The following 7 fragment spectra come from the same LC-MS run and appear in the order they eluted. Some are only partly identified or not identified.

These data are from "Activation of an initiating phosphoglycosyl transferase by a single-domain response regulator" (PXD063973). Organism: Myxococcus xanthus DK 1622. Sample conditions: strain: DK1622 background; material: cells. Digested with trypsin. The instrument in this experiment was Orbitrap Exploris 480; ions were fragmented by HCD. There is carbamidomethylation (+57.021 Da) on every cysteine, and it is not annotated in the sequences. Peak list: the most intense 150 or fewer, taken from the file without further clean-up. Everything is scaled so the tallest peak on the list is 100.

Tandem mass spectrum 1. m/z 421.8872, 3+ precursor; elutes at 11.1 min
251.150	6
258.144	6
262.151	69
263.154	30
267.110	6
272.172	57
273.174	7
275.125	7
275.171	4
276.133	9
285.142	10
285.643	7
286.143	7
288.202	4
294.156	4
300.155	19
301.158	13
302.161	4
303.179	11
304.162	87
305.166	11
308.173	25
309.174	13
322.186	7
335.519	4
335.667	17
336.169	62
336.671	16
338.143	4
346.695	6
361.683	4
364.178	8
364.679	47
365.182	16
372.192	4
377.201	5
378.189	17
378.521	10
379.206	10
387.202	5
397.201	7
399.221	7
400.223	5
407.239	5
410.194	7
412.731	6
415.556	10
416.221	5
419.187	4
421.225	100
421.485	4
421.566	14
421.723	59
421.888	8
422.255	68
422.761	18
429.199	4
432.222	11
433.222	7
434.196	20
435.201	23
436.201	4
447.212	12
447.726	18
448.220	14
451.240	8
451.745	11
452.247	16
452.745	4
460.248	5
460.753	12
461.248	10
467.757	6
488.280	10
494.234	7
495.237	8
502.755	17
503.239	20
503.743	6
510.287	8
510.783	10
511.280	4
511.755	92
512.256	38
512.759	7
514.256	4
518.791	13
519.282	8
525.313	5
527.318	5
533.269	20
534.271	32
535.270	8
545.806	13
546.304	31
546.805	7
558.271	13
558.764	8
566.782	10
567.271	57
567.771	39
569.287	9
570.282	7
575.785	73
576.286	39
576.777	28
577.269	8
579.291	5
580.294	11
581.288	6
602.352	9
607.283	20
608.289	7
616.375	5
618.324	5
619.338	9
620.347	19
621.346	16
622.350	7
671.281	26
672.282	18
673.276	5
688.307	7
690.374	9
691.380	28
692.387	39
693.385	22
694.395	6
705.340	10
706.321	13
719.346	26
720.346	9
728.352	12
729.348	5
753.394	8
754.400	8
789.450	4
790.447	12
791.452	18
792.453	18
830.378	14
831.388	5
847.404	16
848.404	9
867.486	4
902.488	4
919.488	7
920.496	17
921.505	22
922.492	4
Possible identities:
#1 LQQTAFRDER (prob. 70%)
Peaks accounted for: {"304.162": "y2", "305.166": "y2 iso1", "361.683": "y5 2+", "397.201": "y6 2+", "419.187": "y3", "421.888": "precursor 3+", "447.726": "y7 2+", "448.220": "QTAF internal", "502.755": "y8-H2O 2+", "503.239": "y8-NH3 2+", "503.743": "y8-NH3 2+ iso1", "511.755": "y8 2+", "512.256": "y8 2+ iso1", "512.759": "y8 2+ iso2", "566.782": "y9-H2O 2+", "567.271": "y9-NH3 2+", "567.771": "y9-NH3 2+ iso1", "575.785": "y9 2+", "576.286": "y9 2+ iso1"}

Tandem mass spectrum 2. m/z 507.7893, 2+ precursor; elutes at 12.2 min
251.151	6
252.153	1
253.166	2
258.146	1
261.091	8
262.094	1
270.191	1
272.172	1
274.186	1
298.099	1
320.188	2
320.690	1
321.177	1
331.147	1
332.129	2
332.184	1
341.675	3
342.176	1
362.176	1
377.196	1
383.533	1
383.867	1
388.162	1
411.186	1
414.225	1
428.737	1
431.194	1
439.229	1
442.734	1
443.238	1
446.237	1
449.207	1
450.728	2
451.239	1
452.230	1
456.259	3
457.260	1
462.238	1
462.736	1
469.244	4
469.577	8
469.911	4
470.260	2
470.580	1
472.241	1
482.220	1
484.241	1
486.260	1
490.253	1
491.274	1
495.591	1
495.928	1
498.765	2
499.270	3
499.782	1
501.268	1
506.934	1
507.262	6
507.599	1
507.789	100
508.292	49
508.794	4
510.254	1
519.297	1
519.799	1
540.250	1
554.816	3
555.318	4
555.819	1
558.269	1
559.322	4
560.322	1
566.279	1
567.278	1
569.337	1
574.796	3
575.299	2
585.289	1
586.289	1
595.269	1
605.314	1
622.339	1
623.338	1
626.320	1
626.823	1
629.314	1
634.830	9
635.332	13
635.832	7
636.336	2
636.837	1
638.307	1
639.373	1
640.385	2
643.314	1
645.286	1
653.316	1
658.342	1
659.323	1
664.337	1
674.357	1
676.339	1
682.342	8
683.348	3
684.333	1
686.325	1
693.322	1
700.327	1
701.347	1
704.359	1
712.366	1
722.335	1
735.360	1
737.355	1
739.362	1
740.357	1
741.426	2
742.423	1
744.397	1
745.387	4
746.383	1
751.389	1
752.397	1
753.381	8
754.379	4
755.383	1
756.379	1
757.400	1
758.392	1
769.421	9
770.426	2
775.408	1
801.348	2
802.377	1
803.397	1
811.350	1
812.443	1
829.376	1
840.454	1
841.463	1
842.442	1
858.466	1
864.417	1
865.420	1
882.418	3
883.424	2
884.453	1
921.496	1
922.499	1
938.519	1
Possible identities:
#1 IRADLAEAR (prob. 99%)
Share of listed intensity explained: 50%; Stretches of unproven order: none
Peaks accounted for: {"253.166": "b2-NH3", "270.191": "b2", "439.229": "b4-NH3", "442.734": "y8-NH3 2+", "443.238": "y8-NH3 2+ iso1", "446.237": "y4", "451.239": "y8 2+", "456.259": "b4", "457.260": "b4 iso1", "499.270": "precursor-NH3 2+", "507.789": "precursor 2+", "508.292": "precursor 2+ iso1", "508.794": "precursor 2+ iso2", "559.322": "y5", "560.322": "y5 iso1", "569.337": "b5", "640.385": "b6", "674.357": "y6", "741.426": "a7", "742.423": "a7 iso1", "745.387": "y7", "752.397": "b7-NH3", "769.421": "b7", "770.426": "b7 iso1", "840.454": "b8", "841.463": "b8 iso1", "884.453": "y8-NH3"}
Looks chimeric with: MEAPTYSSK/2 at m/z 507.23, with b2 261.091, y3 321.177, b3 332.129, y4 484.241, y5 585.289, y6 682.342, y7 753.381, y8 882.418

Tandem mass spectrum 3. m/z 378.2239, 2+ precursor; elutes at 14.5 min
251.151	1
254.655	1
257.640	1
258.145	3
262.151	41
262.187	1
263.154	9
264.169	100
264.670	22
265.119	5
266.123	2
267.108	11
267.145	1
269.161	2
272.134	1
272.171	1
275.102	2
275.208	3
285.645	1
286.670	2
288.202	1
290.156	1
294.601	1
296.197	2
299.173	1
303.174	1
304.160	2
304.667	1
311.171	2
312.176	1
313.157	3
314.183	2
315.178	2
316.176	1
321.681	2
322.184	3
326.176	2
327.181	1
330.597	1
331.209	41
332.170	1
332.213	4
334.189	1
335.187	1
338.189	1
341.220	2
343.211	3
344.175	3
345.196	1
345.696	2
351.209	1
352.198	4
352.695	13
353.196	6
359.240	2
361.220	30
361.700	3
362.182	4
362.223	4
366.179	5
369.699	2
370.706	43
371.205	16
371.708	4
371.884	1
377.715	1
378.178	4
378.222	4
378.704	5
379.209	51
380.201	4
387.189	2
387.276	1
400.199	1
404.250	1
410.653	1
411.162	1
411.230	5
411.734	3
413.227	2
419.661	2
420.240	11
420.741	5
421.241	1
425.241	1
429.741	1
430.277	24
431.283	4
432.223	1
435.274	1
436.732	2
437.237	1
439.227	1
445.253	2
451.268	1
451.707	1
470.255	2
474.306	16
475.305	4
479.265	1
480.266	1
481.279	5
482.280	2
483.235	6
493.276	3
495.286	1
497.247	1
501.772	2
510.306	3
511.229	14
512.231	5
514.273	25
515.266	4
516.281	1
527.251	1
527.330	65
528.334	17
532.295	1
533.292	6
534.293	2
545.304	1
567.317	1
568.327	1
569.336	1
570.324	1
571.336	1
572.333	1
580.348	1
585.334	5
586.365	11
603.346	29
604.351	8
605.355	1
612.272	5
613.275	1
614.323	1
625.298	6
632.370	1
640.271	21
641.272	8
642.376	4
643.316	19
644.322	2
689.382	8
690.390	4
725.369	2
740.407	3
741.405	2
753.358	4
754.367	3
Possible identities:
#1 LDPVVGR (prob. 40%)
Peaks accounted for: {"264.169": "y5 2+", "264.670": "y5 2+ iso1", "296.197": "PVV internal", "314.183": "y3-NH3", "321.681": "y6 2+", "331.209": "y3", "332.213": "y3 iso1", "378.222": "precursor 2+", "425.241": "b4", "430.277": "y4", "431.283": "y4 iso1", "510.306": "y5-NH3", "527.330": "y5", "528.334": "y5 iso1"}

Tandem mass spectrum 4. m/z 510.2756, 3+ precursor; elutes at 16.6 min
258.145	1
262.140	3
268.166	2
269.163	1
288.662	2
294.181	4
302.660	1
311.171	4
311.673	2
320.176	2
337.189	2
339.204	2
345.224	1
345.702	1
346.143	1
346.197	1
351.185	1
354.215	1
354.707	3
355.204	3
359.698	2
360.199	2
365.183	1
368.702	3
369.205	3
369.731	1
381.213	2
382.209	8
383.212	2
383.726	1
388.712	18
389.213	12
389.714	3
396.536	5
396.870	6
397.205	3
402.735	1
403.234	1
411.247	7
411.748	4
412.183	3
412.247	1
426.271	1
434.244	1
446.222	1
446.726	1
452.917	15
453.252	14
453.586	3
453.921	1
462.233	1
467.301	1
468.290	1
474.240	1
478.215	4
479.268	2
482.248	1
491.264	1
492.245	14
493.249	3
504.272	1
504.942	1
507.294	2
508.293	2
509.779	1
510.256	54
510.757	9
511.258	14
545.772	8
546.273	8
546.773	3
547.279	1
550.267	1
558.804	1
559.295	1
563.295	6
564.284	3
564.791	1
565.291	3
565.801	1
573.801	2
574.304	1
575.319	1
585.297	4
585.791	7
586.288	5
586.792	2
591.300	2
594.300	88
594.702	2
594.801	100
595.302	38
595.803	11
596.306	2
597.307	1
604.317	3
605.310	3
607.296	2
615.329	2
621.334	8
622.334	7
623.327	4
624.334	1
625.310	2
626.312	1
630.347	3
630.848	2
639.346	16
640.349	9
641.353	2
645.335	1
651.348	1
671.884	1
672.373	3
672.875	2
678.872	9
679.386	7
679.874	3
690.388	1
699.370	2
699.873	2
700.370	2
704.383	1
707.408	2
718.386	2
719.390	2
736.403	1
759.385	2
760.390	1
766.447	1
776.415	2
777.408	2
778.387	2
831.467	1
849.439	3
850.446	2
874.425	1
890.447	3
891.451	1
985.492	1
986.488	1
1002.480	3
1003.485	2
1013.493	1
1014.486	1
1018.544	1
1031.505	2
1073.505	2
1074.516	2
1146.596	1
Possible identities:
#1 ATPLQKGELISEDK (prob. 90%)
Share of listed intensity explained: 9%; Stretches of unproven order: A1-T2, G7-E8, S11-E12, D13-K14
Peaks accounted for: {"262.140": "y2", "452.917": "y12 3+", "453.252": "y12 3+ iso1", "453.586": "y12 3+ iso2", "453.921": "y12 3+ iso3", "478.215": "y4", "504.272": "precursor-H2O 3+", "573.801": "y10 2+", "574.304": "y10 2+ iso1", "591.300": "y5", "630.347": "y11 2+", "630.848": "y11 2+ iso1", "678.872": "y12 2+", "704.383": "y6", "890.447": "y8", "891.451": "y8 iso1", "1018.544": "y9", "1146.596": "y10"}
Looks chimeric with: EKPGINPLPAGADGRPAGYR/4 at m/z 509.77, with b2 258.145, y5 563.295, b6 639.346, b7 736.403, y7 776.415

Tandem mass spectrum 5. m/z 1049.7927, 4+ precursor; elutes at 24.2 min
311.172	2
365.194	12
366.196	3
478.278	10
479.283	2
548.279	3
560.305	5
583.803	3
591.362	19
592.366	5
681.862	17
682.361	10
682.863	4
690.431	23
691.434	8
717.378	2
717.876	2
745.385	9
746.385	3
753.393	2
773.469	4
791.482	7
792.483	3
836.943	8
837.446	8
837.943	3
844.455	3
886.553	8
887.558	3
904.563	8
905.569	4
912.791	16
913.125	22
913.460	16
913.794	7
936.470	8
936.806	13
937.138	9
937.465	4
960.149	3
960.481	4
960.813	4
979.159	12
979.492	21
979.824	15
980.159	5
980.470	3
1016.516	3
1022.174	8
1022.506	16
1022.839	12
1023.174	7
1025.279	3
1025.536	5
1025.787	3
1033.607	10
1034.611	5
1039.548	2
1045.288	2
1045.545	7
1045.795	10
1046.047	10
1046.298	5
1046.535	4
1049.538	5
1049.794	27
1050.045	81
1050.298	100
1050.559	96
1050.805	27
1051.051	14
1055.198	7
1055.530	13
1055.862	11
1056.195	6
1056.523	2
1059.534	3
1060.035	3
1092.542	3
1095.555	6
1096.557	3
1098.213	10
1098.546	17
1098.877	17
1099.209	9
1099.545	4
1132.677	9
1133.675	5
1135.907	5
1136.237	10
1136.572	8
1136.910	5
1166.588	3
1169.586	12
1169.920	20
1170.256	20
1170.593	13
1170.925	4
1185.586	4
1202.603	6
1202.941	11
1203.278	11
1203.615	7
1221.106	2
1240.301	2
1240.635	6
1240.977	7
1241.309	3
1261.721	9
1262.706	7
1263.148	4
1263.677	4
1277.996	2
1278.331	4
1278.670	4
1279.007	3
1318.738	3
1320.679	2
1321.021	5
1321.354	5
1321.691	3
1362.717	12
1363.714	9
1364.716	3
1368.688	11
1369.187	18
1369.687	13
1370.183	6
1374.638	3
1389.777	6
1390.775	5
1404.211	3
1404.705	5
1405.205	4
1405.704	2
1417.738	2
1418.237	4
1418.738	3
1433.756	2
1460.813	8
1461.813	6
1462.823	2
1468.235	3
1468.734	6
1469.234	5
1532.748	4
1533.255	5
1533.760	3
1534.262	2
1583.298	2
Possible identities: no confident match

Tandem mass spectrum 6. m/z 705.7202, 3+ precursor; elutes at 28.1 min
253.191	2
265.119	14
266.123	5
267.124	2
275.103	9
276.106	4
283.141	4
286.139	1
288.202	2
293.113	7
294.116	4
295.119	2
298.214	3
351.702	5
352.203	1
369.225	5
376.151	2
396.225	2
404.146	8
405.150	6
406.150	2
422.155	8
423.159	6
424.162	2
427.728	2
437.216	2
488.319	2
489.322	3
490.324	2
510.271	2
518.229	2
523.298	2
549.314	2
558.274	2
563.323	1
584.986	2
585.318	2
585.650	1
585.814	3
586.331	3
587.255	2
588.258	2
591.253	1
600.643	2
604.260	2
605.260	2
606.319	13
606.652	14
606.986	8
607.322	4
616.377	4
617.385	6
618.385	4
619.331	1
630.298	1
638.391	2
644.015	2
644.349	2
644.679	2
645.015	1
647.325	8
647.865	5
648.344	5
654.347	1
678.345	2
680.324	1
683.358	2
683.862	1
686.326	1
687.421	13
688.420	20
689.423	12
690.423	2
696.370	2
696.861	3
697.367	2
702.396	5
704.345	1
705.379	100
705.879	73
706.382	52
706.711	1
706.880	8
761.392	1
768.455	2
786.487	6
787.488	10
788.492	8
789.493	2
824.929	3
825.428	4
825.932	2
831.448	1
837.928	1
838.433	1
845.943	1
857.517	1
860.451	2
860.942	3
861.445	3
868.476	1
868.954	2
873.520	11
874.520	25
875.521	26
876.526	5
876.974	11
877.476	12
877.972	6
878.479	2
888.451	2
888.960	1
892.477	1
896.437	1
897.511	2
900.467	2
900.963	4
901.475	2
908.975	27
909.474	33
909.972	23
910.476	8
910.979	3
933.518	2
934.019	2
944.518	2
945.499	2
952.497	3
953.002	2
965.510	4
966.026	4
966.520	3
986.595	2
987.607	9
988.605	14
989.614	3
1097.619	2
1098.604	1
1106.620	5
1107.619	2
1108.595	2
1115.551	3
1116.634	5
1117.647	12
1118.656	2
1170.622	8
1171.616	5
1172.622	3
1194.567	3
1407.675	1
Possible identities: not identified
Several fragments fit a peptide of similar m/z: EYELSVAQTVLR/2 at m/z 704.38, with y2 288.202, b2 293.113, b3 422.155, y4 488.319, y5 616.377, y7 786.487, y8 873.520, y9 986.595

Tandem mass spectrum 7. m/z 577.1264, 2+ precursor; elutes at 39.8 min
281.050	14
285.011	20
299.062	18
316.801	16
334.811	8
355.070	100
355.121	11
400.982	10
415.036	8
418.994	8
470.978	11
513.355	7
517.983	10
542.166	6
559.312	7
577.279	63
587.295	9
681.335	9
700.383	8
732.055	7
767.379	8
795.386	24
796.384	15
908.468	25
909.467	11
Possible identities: no peptide assigned